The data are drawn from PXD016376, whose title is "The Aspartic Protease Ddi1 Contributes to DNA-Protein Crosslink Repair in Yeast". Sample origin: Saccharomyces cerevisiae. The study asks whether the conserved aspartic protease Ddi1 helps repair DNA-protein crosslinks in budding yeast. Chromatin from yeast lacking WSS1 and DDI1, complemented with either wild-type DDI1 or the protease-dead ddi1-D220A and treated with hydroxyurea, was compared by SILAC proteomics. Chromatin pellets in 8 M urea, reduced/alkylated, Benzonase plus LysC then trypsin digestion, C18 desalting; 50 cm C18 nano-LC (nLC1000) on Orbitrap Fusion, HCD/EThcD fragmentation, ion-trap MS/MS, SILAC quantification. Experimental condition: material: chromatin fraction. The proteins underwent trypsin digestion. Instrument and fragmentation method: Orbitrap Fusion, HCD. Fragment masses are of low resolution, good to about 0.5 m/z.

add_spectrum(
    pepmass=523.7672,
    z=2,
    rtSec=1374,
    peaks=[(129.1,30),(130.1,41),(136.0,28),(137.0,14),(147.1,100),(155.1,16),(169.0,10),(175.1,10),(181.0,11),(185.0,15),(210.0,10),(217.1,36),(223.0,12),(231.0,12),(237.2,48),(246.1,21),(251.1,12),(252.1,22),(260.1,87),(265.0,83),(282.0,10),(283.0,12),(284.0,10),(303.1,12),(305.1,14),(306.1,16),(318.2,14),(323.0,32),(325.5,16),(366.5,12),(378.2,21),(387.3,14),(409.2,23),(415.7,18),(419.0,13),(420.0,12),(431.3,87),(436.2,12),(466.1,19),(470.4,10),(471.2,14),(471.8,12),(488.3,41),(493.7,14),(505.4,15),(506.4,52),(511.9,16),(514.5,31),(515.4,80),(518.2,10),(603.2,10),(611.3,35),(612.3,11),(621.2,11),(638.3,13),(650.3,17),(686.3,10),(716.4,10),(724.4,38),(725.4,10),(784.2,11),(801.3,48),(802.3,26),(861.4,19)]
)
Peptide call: ANHLSDYVK
Conf.: confident
Lower-ranked matches: none found
Calculated monoisotopic mass: 1045.5193 Da
Share of listed intensity explained: 42%
Backbone bonds with an ion: 7 of 8
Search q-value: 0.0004
Organism: Saccharomyces cerevisiae
Assignments:
147.1	y1
246.1	y2
409.2	y3
611.3	y5
724.4	y6
861.4	y7
431.3	y7^2
488.3	y8^2
323.0	b3
436.2	b4
638.3	b6
801.3	b7
129.1	y1-18
169.0	b2-17
305.1	b3-18
306.1	b3-17
621.2	b6-17
514.5	precursor-18^2
136.0	imm(Y)
612.3	y5 isotope
725.4	y6 isotope
802.3	b7 isotope